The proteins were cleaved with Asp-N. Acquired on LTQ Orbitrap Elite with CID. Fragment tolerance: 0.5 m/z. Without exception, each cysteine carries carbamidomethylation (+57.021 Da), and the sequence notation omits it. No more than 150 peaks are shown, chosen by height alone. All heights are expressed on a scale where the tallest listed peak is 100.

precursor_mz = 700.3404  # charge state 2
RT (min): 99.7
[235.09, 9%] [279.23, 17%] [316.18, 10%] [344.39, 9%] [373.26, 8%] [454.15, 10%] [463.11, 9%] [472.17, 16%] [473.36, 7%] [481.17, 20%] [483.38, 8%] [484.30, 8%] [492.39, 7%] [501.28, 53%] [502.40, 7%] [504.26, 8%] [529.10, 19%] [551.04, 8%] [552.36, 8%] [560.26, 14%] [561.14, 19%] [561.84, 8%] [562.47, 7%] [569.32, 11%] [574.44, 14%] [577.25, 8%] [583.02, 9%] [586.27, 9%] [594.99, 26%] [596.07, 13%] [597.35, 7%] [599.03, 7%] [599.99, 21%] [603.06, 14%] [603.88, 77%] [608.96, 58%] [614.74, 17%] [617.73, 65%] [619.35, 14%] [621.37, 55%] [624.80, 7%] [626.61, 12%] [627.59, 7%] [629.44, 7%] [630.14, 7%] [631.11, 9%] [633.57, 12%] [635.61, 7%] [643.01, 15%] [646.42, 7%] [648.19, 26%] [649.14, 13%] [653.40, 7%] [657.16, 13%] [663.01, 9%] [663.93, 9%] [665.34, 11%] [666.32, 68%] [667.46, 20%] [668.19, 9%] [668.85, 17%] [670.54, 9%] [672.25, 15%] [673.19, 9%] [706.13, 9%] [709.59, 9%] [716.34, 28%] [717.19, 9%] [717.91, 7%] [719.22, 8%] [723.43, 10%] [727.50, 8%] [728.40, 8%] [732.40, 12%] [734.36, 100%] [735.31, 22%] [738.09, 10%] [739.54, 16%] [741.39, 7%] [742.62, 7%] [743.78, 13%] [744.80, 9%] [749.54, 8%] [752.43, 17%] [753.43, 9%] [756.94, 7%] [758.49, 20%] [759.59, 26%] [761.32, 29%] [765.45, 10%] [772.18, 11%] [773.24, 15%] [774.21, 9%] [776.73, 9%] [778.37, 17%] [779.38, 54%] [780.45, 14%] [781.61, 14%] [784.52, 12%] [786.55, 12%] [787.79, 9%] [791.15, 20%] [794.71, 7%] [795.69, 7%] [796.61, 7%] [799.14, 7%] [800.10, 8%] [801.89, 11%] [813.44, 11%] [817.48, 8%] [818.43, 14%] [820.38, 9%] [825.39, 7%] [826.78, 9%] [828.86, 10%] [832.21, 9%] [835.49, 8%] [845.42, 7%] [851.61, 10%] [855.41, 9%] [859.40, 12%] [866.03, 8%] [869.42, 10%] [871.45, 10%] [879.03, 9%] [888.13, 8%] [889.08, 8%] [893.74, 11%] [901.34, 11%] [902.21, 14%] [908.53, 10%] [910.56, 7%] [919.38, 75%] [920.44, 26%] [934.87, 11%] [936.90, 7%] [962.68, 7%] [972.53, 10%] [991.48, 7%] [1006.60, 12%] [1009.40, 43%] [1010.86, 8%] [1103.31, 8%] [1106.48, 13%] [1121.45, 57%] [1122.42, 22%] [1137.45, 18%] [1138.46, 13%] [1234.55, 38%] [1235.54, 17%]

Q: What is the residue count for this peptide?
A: Length: 12 residues.

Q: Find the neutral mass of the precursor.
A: Neutral mass = 2 × (m/z − 1.00728) = 1398.666 Da.

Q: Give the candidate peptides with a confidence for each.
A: DFKTELGQSDLF, confident

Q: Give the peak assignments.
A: y2 = 279.23; y4 = 481.17; y6 = 666.32; y7 = 779.38; y8 = 908.53; y9 = 1009.40; y10 = 1137.45; b5 = 621.37; b6 = 734.36; b8 = 919.38; b10 = 1121.45; b11 = 1234.55; b11 2+ = 617.73; y7-H2O = 761.32; y9-H2O = 991.48; b6-H2O = 716.34; b8-H2O = 901.34; a2 = 235.09; y6 13C = 667.46; b6-H2O 13C = 717.19; b6 13C = 735.31; y7 13C = 780.45; b8 13C = 920.44; b10 13C = 1122.42; y10 13C = 1138.46; b11 13C = 1235.54

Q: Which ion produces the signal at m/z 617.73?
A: m/z 617.73, ion b11 2+, the first 11 residues (DFKTELGQSDL), charge 2+.